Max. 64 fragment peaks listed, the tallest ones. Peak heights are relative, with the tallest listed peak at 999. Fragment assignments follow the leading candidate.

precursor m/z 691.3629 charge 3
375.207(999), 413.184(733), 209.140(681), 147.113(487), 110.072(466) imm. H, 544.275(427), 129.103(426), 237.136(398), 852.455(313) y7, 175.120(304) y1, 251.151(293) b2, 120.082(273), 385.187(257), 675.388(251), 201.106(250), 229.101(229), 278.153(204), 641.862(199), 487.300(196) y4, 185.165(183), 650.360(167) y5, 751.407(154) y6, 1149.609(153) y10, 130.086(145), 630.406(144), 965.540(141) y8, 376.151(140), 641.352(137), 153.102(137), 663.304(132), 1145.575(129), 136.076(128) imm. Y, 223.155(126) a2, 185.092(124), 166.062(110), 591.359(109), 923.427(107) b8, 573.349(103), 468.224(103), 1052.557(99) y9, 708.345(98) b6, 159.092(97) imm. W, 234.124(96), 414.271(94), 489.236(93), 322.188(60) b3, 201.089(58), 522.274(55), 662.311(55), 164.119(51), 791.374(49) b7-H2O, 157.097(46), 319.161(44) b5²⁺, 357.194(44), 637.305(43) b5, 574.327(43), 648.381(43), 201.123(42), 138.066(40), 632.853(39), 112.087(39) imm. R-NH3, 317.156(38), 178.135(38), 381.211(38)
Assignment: LHAEWATNPSLTTYPSKR
Match probability: 0.90
Mods: none
Formula: C93H142N26O28
Theoretical neutral mass: 2071.0487 Da
Explained intensity: 27%
Backbone bonds with an ion: 12 of 17
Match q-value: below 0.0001
Organism: Neurospora crassa
Precursor neutral mass: 2071.067 Da
Residues whose order the peaks leave open: L1-H2, E4-W5, T7-N8, P15-K17

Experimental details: Origin (species): Neurospora crassa. Experimental condition: strain: FGSC 2489; genotype: wild type; medium: Vogel's salts, pre-grown on 2% sucrose; treatment: D-xylose; dose: 2 mM; time: 2 minute. Digested with trypsin. Measured on Q Exactive.